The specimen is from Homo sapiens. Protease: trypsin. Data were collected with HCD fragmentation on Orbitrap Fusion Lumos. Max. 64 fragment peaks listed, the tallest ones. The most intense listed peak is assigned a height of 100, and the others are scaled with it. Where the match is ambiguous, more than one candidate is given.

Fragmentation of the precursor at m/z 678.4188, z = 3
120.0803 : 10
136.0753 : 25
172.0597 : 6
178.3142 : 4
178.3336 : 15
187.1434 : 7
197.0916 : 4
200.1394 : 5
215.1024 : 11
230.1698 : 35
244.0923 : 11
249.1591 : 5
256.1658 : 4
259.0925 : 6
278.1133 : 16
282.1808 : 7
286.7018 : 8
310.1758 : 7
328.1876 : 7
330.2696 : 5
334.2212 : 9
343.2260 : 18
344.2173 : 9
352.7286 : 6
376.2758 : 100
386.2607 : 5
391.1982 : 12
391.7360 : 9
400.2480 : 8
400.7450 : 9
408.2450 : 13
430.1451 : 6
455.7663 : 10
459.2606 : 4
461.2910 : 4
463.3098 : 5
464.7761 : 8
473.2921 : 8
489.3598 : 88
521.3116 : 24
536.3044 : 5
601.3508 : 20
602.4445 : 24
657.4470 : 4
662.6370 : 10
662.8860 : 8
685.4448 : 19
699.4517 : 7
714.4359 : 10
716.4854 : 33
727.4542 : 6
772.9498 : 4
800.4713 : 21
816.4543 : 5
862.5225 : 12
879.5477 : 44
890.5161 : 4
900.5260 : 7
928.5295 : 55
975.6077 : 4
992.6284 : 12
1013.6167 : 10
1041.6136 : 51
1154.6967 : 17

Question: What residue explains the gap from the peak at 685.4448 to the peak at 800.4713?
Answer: A difference of 115.0265 is observed; it matches aspartate (D), residue mass 115.0269.

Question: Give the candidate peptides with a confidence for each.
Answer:
1) (ac)-ATLK(tmt)DQLIYNLLK(tmt) (0.99)

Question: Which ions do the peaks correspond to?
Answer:
376.2758: y1
489.3598: y2
928.5295: b6
1041.6136: b7
879.5477: y5
230.1698: tag ion
716.4854: y4
136.0753: imm Y
521.3116: b7^2+
602.4445: y3
800.4713: b5
601.3508: int. K(tmt)DQ
685.4448: b4
343.2260: b4^2+
1154.6967: b8
278.1133: int. YN
862.5225: y5-NH3
992.6284: y6
391.1982: int. IYN
215.1024: b2
244.0923: int. DQ
455.7663: b6-H2O^2+
1013.6167: a7
714.4359: int. LK(tmt)DQ
391.7360: b5-H2O^2+
334.2212: b4-H2O^2+
473.2921: int. K(tmt)D
310.1758: b3-H2O
328.1876: b3
657.4470: a4
197.0916: b2-H2O
975.6077: y6-NH3
772.9498: b11^2+

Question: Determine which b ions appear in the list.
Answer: b2, b3, b4, b5, b6, b7, b8 and b11.

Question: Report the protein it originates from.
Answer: L-lactate dehydrogenase A chain (LDHA, P00338), residues 2 to 14.

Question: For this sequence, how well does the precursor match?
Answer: Theoretical m/z = 678.4185, thus error = +0.4 ppm.